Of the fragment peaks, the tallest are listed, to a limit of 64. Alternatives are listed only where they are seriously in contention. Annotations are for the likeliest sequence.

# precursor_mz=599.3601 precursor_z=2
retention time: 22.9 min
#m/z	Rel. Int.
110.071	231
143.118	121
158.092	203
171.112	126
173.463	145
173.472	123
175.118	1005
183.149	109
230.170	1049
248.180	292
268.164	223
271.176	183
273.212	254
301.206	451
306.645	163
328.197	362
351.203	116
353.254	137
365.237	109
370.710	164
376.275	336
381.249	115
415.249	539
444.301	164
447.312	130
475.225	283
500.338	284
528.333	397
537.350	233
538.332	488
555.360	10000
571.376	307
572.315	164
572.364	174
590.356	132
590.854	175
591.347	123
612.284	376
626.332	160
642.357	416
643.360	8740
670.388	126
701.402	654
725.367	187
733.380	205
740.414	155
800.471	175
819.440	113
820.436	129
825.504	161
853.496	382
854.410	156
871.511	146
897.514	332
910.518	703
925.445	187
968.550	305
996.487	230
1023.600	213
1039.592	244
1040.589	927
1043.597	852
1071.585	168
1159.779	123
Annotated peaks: 175.118 y1 | 555.360 y5 | 670.388 y6 | 897.514 y8 | 301.206 b1 | 415.249 b2 | 528.333 b3 | 643.360 b4 | 740.414 b5 | 853.496 b6 | 910.518 b7 | 1023.600 b8 | 158.092 y1-NH3 | 271.176 y2-NH3 | 328.197 y3-NH3 | 538.332 y5-NH3 | 626.332 b4-NH3 | 273.212 a1 | 500.338 a3 | 825.504 a6 | 590.356 precursor-H2O++ | 143.118 int(LG-CO) | 171.112 int(LG) | 268.164 int(PLG) | 381.249 int(PLGI) | 230.170 whole tag | 590.854 precursor-H2O++ 13C
Match: (+229.16)-ANIDPLGIR
Match confidence: 99%
Chemical formula: C50[13C]4H93N14[15N]O15
Matched intensity: 75%
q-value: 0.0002
Taxon: Chaetomium thermophilum
Neutral mass: 1196.706 Da
Residues whose order the peaks leave open: none

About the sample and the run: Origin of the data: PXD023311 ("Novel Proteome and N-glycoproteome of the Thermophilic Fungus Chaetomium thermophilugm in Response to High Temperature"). Source organism: Thermochaetoides thermophila. Recorded for this sample: strain: CGMCC 3.17990; material: mycelium; medium: CCM medium; time: 3 days growth; temperature: 30, 50 and 55 °C mixed in one TMT set; fraction: 10. Enzyme: trypsin. Acquired on Q Exactive Plus with HCD.